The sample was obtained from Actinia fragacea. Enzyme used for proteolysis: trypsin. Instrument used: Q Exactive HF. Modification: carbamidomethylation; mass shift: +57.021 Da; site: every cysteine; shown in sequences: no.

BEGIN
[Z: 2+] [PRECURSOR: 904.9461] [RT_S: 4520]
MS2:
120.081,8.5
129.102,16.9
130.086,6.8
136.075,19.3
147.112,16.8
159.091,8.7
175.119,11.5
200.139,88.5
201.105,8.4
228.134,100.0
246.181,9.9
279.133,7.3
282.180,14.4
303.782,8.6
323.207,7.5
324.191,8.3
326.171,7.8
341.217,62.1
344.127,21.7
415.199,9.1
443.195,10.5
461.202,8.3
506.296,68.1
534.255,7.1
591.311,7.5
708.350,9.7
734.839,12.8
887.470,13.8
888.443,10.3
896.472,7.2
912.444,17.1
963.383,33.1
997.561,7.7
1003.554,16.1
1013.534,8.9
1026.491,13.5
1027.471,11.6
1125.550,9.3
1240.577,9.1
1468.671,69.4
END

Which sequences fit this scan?
#1 NLIPMDVNGFSDPYVK (prob. 99%)

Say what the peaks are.
immonium F at 120.081; y1-H2O at 129.102; y1-NH3 at 130.086; immonium Y at 136.075; y1 at 147.112; a2 at 200.139; b2 at 228.134; y2 at 246.181; b3-H2O at 323.207; b3-NH3 at 324.191; b3 at 341.217; PMD internal at 344.127; PMDV internal at 443.195; y4 at 506.296; y6 at 708.350; y13(2+) at 734.839; y8 at 912.444; y9 at 1026.491; y10 at 1125.550; y11 at 1240.577; y13 at 1468.671

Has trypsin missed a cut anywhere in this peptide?
Zero missed sites.

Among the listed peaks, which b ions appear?
b2 and b3.

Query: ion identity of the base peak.
m/z 228.134 represents b2, namely the first 2 residues (NL), charge 1+.